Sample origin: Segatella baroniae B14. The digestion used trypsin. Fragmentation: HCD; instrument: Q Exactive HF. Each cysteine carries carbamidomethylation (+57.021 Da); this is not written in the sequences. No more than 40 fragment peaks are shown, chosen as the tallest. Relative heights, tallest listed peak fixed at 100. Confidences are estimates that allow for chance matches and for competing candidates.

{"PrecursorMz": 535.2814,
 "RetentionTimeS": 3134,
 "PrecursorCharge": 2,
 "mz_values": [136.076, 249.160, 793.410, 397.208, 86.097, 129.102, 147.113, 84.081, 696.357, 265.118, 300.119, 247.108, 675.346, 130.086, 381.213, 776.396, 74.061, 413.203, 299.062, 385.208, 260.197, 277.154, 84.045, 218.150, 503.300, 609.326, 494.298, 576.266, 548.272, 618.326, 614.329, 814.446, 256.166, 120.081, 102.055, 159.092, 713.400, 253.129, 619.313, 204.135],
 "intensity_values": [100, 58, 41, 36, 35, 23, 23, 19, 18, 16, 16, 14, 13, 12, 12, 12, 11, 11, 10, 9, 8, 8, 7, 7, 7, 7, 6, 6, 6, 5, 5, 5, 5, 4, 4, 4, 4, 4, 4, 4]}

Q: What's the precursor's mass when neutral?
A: The value is 1068.548 Da, the product of (m/z − 1.00728) and 2.

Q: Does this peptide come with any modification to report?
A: The answer is no.

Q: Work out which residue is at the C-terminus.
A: K (lysine).

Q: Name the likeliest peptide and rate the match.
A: {"YLPSDIYAK": 0.99}

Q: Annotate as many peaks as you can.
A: 84.081: Imm-K-NH3 | 86.097: Imm-L/I | 129.102: y1-H2O | 130.086: y1-NH3 | 136.076: Imm-Y | 147.113: y1 | 218.150: y2 | 249.160: a2 | 277.154: b2 | 300.119: PSD internal | 381.213: y3 | 397.208: y7^2 | 413.203: LPSD internal | 494.298: y4 | 548.272: a5 | 576.266: b5 | 609.326: y5 | 696.357: y6 | 793.410: y7
Likely interfering peptide: EYTGDGWIK/2 at m/z 534.75, with 260.197: y2 | 503.300: y4 | 618.326: y5 | 675.346: y6 | 776.396: y7